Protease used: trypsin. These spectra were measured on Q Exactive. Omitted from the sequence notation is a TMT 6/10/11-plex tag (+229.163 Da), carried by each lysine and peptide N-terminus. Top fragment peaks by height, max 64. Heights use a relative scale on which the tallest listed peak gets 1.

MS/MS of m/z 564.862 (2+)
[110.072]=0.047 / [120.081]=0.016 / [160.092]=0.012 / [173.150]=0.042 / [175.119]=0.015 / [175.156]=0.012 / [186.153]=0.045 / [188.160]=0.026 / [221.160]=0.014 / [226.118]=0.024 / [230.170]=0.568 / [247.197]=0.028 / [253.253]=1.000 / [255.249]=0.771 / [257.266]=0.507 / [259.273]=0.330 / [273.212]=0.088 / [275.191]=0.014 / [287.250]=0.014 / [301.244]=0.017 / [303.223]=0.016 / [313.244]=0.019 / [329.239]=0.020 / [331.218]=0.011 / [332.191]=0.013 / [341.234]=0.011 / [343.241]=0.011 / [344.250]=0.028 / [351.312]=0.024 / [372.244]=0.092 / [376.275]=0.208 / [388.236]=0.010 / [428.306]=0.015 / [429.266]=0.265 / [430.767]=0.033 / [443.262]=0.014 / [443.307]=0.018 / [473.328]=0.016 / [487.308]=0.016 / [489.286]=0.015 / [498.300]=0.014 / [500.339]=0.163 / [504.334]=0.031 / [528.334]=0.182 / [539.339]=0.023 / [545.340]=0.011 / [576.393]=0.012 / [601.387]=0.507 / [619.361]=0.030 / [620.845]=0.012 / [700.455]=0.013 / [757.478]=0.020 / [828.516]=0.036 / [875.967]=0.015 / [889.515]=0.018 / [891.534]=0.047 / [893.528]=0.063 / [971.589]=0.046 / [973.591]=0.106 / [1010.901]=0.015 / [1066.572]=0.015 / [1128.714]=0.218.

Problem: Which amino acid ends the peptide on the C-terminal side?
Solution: Lysine, written K.

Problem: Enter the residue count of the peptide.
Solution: 7 residues long.

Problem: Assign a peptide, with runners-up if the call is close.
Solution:
1. AAGVPQK	very strong, 99%

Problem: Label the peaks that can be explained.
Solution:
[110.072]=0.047 ? / [120.081]=0.016 ? / [160.092]=0.012 ? / [173.150]=0.042 ? / [175.119]=0.015 ? / [175.156]=0.012 ? / [186.153]=0.045 ? / [188.160]=0.026 ? / [221.160]=0.014 ? / [226.118]=0.024 ? / [230.170]=0.568 whole tag / [247.197]=0.028 ? / [253.253]=1.000 ? / [255.249]=0.771 ? / [257.266]=0.507 ? / [259.273]=0.330 ? / [273.212]=0.088 a1 / [275.191]=0.014 ? / [287.250]=0.014 ? / [301.244]=0.017 ? / [303.223]=0.016 ? / [313.244]=0.019 ? / [329.239]=0.020 ? / [331.218]=0.011 ? / [332.191]=0.013 ? / [341.234]=0.011 ? / [343.241]=0.011 ? / [344.250]=0.028 a2 / [351.312]=0.024 ? / [372.244]=0.092 b2 / [376.275]=0.208 y1 / [388.236]=0.010 ? / [428.306]=0.015 ? / [429.266]=0.265 b3 / [430.767]=0.033 ? / [443.262]=0.014 ? / [443.307]=0.018 ? / [473.328]=0.016 ? / [487.308]=0.016 y2-NH3 / [489.286]=0.015 ? / [498.300]=0.014 ? / [500.339]=0.163 a4 / [504.334]=0.031 y2 / [528.334]=0.182 b4 / [539.339]=0.023 ? / [545.340]=0.011 ? / [576.393]=0.012 ? / [601.387]=0.507 y3 / [619.361]=0.030 ? / [620.845]=0.012 ? / [700.455]=0.013 y4 / [757.478]=0.020 y5 / [828.516]=0.036 y6 / [875.967]=0.015 ? / [889.515]=0.018 ? / [891.534]=0.047 ? / [893.528]=0.063 ? / [971.589]=0.046 ? / [973.591]=0.106 ? / [1010.901]=0.015 ? / [1066.572]=0.015 ? / [1128.714]=0.218 prec.